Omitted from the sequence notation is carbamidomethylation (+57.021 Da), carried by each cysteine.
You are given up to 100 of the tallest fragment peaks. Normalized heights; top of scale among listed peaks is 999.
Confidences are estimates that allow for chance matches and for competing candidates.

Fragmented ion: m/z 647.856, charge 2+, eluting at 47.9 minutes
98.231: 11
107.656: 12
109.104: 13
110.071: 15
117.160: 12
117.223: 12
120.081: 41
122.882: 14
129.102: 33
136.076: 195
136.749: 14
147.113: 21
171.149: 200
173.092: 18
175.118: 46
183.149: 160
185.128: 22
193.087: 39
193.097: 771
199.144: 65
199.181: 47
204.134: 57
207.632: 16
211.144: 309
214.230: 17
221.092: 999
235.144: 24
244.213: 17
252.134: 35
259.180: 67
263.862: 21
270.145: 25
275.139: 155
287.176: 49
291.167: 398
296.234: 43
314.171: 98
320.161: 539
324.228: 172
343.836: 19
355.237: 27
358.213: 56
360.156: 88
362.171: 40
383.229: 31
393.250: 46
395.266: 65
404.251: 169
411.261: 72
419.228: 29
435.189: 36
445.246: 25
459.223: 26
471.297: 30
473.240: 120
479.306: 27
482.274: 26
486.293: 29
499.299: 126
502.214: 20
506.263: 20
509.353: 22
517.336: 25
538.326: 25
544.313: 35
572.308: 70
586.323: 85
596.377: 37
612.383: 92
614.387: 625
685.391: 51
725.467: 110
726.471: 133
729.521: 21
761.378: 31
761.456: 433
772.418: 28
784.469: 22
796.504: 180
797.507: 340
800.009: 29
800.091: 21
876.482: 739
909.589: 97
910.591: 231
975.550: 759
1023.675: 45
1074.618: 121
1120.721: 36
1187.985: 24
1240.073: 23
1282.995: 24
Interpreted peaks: y1 +K (147.113), y2 +G (204.134), y3 +S (291.167), y4 +I (404.251), y5 +L (517.336), y6 +P (614.387), y7 +F (761.456), y8 +D (876.482), y9 +V (975.550), y10 +V (1074.618), b2 +GY (221.092), b3 +V (320.161), b4 +V (419.228), y1-H2O (129.102), y6-H2O (596.377), a2 (193.097), internal VV-CO (171.149), internal PL-CO (183.149), internal VV (199.144), internal PL (211.144), internal VVD (314.171), internal PLI (324.228), internal FPL (358.213), internal DFP (360.156), internal VDF (362.171), internal PLIS (411.261), internal VDFP (459.223), internal FPLI (471.297), internal DFPL (473.240), Imm-F (120.081), Imm-Y (136.076)
Interpretation: GYVVDFPLISGK
ID confidence: 99%
Modified residues: none
Molecular formula: C62H95N13O17
Matched intensity: 71%
Backbone bonds with an ion: 10 of 11
Another precursor seems to contribute: ATPLIAILPQVR (2+, m/z 646.41): b2 (173.092), y1 (175.118), b3 (270.145), b4 (383.229), y4 (499.299), y5 (612.383), y6 (725.467), y7 (796.504), y8 (909.589)

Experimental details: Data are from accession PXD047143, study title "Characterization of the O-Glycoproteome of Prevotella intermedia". This sample is of Prevotella intermedia ATCC 25611 = DSM 20706 origin. Proteins were cut into peptides with trypsin. Instrument used: Orbitrap Fusion Lumos.